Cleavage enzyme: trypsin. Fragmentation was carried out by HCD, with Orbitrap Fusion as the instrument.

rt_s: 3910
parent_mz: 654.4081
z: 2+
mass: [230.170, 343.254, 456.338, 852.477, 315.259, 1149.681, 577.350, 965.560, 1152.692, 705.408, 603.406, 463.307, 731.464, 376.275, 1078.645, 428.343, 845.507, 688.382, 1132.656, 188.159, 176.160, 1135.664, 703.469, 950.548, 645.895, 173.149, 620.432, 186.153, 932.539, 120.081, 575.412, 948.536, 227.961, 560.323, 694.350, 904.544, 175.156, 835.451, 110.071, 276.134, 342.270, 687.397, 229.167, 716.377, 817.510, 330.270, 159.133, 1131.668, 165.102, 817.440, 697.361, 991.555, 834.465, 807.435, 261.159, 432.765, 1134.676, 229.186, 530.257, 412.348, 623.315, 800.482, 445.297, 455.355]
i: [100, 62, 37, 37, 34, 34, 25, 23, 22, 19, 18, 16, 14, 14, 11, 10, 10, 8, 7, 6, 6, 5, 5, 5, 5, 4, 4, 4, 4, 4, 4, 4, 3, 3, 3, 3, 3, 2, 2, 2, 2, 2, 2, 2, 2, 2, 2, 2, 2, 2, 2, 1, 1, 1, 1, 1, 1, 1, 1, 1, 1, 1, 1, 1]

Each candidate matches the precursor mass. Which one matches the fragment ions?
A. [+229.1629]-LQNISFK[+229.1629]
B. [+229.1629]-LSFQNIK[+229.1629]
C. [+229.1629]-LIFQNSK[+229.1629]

Option: C; peptide: [+229.1629]-LIFQNSK[+229.1629]. The b and y ion matches total 4 for A, 8 for B and 12 for C.

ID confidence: 99%
Interpreted peaks:
230.170: tag ion
343.254: b(1)
456.338: b(2)
852.477: y(5)
315.259: a(1)
577.350: y(3)
965.560: y(6)
705.408: y(4)
603.406: b(3)
463.307: y(2)
731.464: b(4)
376.275: y(1)
428.343: a(2)
845.507: b(5)
688.382: y(4)-NH3
703.469: a(4)
645.895: parent-NH3(2+)
932.539: b(6)
120.081: Imm-F
575.412: a(3)
948.536: y(6)-NH3
560.323: y(3)-NH3
904.544: a(6)
835.451: y(5)-NH3
276.134: int FQ
687.397: y(4)-H2O
817.510: a(5)
834.465: y(5)-H2O
261.159: int IF
445.297: y(2)-H2O